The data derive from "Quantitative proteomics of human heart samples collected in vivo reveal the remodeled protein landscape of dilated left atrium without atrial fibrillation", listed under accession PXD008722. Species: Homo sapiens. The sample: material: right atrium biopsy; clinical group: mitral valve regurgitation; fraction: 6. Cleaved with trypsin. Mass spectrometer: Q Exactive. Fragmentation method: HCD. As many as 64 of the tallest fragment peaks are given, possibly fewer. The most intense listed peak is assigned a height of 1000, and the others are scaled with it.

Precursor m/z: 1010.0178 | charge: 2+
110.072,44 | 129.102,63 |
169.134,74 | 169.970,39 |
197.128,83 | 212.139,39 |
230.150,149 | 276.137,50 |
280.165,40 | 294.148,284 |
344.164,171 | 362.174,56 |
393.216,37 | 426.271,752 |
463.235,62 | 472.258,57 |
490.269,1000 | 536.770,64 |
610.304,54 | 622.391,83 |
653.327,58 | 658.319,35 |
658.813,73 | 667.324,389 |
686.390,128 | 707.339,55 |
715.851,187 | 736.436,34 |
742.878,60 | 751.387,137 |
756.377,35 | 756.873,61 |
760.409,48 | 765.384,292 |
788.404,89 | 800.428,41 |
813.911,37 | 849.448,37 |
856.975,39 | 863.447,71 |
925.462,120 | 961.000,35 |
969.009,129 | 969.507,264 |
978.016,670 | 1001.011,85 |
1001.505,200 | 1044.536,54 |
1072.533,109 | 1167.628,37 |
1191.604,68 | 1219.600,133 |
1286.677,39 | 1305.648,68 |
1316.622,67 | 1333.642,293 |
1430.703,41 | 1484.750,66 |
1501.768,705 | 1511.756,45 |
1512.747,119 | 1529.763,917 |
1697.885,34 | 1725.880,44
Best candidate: QDRFAGLHFFNPVPVM[Oxidation]K
Reliability: near certain, 99%
Elemental formula: C94H139N25O23S; Calculated mass: 2018.0196 Da; Explained intensity: 89%; Source protein: Hydroxyacyl-coenzyme A dehydrogenase, mitochondrial (HADH, Q16836); Precursor neutral mass: 2018.021 Da; Residues whose order the peaks leave open: Q1-L7, M16-K17
Assigned peaks:
  110.072 Imm-H
  129.102 y_1-18
  169.134 int. PV-28
  197.128 int. PV
  230.150 y_2-64
  276.137 y_2-18
  294.148 y_2
  344.164 int. PVM[Oxidation]
  393.216 y_3
  426.271 y_4-64
  463.235 b_8^2
  472.258 y_4-18
  490.269 y_4
  536.770 b_9^2
  610.304 b_10^2
  622.391 y_6-64
  658.319 b_11-18^2
  658.813 b_11-17^2
  667.324 b_11^2
  686.390 y_6
  707.339 b_12-17^2
  715.851 b_12^2
  736.436 y_7-64
  756.377 b_13-18^2
  756.873 b_13-17^2
  760.409 a_7
  765.384 b_13^2
  788.404 b_7
  800.428 y_7
  813.911 b_14^2
  863.447 b_15^2
  925.462 b_8
  978.016 precursor-64^2
  1001.011 precursor-18^2
  1001.505 precursor-17^2
  1044.536 a_9
  1072.533 b_9
  1167.628 y_10-64
  1191.604 a_10
  1219.600 b_10
  1305.648 a_11
  1316.622 b_11-17
  1333.642 b_11
  1430.703 b_12
  1501.768 a_13
  1511.756 b_13-18
  1512.747 b_13-17
  1529.763 b_13
  1697.885 a_15
  1725.880 b_15